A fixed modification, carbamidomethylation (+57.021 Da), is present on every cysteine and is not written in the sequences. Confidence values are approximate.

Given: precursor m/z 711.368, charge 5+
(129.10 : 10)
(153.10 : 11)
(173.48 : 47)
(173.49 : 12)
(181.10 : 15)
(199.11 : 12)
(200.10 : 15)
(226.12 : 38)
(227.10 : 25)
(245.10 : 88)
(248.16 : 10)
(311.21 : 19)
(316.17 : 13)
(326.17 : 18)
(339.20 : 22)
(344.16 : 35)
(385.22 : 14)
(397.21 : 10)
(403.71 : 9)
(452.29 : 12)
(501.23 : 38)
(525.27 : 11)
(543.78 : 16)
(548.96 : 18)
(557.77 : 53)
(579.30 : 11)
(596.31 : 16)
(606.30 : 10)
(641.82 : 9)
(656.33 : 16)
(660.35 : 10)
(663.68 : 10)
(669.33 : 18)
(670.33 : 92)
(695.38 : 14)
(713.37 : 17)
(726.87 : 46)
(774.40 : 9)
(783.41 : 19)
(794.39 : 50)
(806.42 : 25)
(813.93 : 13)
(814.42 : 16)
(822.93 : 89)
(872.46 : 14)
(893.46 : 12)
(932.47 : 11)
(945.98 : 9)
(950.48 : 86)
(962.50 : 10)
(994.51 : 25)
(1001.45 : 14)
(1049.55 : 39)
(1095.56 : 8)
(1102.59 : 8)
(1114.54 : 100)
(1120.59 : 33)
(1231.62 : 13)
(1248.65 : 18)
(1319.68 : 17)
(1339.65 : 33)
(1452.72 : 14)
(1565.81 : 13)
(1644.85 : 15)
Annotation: 248.16 -> y2 +TK, 385.22 -> y3 +H, 579.30 -> y5 +GH, 794.39 -> y7 +SQ, 893.46 -> y8 +V, 950.48 -> y9 +G, 1049.55 -> y10 +V, 1120.59 -> y11 +A, 1248.65 -> y12 +Q, 1319.68 -> y13 +A, 660.35 -> y13^2, 774.40 -> y15^2 +EV, 1644.85 -> y16 +P, 822.93 -> y16^2, 548.96 -> y16^3, 872.46 -> y17^2 +V, 945.98 -> y18^2 +M(ox), 994.51 -> y19^2 +P, 245.10 -> b2 +M(ox)P, 1001.45 -> b8, 501.23 -> b8^2, 1114.54 -> b9 +L, 557.77 -> b9^2, 606.30 -> b10^2 +P, 641.82 -> b11^2 +A, 1339.65 -> b12 +G, 670.33 -> b12^2, 1452.72 -> b13 +I, 726.87 -> b13^2, 1565.81 -> b14 +L, 783.41 -> b14^2, 129.10 -> y1-H2O, 932.47 -> y9-H2O, 1102.59 -> y11-H2O, 1231.62 -> y12-NH3, 813.93 -> y16-H2O^2, 962.50 -> y19-CH4SO^2, 181.10 -> b2-CH4SO, 199.11 -> internal-PE-CO, 200.10 -> internal-AQ, 226.12 -> internal-PAG, 227.10 -> internal-PE, 326.17 -> internal-VPE, 339.20 -> internal-QLP, 344.16 -> internal-PM(ox)V, 397.21 -> internal-PEVA, 452.29 -> internal-PAGIL, 525.27 -> internal-PEVAQ, 596.31 -> internal-PEVAQA, 669.33 -> internal-PM(ox)VPEV, 814.42 -> y16-H2O^2 isotope
Peptide candidates: {"M(ox)PYLSHQQLPAGILPM(ox)VPEVAQAVGVSQGHHTK": 0.99}
Matched intensity: 86% | Bonds covered: 22 of 32 | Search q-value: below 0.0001 | Organism: Homo sapiens | Precursor neutral mass: 3551.804 Da

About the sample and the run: Source organism: Homo sapiens. Sample conditions: strain: HEK293 (PKR suppressed); material: cells; time: 48 h after transfection; extract: GFP-Trap pull-down, tryptic digest. Protease for the digest: trypsin. Data were collected on Orbitrap Fusion.